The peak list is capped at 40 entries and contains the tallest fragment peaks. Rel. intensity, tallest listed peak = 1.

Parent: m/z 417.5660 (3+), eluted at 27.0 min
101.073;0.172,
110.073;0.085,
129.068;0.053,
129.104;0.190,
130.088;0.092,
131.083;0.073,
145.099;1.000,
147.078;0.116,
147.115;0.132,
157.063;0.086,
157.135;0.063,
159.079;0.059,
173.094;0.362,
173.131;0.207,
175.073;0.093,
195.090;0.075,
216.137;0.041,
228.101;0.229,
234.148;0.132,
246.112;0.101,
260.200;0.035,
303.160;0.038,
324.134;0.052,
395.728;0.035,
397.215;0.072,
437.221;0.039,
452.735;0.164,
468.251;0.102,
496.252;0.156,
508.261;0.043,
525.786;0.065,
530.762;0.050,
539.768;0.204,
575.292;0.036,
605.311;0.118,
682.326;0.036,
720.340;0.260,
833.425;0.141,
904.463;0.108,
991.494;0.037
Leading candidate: TVGHMQTHVLK
Estimated confidence: 90%
Chemical formula: C54H91N17O15S | Backbone bonds with an ion: 3 of 10 | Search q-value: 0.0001 | Organism: Leuconostoc gelidum | Neutral mass: 1249.676 Da
Peak assignments:
- 101.073: imm. Q
- 110.073: imm. H
- 129.104: y1-H2O
- 130.088: y1-NH3
- 147.115: y1
- 173.131: a2
- 260.200: y2
- 496.252: b9(2+)
- 525.786: y9(2+)
- 991.494: b9
Probably co-isolated: TASSAIDHAYSK, 3+, precursor 417.54. Ions: b2 173.094, y2 234.148, y3 397.215, y4 468.251, y5 605.311, y6 720.340, y7 833.425, y8 904.463

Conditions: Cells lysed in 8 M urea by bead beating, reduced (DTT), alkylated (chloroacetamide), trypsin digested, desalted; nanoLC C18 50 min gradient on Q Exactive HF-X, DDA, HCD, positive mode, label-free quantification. Cleavage enzyme: trypsin. Instrument used: Q Exactive HF-X. Fragmentation used: HCD.